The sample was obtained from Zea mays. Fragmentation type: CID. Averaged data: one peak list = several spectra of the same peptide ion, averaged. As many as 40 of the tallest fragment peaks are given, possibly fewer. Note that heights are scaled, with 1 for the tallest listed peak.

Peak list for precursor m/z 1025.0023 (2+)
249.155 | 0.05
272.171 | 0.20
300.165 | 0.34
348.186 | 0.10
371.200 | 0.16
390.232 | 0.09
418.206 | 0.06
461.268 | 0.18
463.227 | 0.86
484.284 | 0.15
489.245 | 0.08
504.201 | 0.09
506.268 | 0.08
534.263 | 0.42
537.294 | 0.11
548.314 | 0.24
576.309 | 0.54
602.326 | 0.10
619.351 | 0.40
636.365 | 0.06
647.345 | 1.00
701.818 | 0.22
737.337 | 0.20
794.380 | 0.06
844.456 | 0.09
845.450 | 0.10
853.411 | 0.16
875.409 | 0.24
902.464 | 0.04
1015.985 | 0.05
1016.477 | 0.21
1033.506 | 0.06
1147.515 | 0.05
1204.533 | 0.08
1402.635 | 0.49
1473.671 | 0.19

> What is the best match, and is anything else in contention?
WLYIAPTGMYGC(cam)VNYLK
ID confidence: very strong, 99%

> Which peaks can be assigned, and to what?
* 537.294 = y4
* 636.365 = y5
* 853.411 = y7
* 1016.477 = y8
* 1147.515 = y9
* 1204.533 = y10
* 1402.635 = y12
* 701.818 = y12(2+)
* 1473.671 = y13
* 737.337 = y13(2+)
* 875.409 = y15(2+)
* 300.165 = b2
* 463.227 = b3
* 576.309 = b4
* 647.345 = b5
* 845.450 = b7
* 902.464 = b8
* 1033.506 = b9
* 272.171 = a2
* 548.314 = a4
* 619.351 = a5
* 1015.985 = precursor-H2O(2+)
* 348.186 = internal YIA
* 390.232 = internal LYI
* 461.268 = internal LYIA

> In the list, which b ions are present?
b2, b3, b4, b5, b7, b8 and b9.

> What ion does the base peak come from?
You are looking at b5 at m/z 647.345, which corresponds to the first 5 residues (WLYIA), charge 1+.

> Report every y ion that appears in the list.
y4, y5, y7, y8, y9, y10, y12, y13 and y15.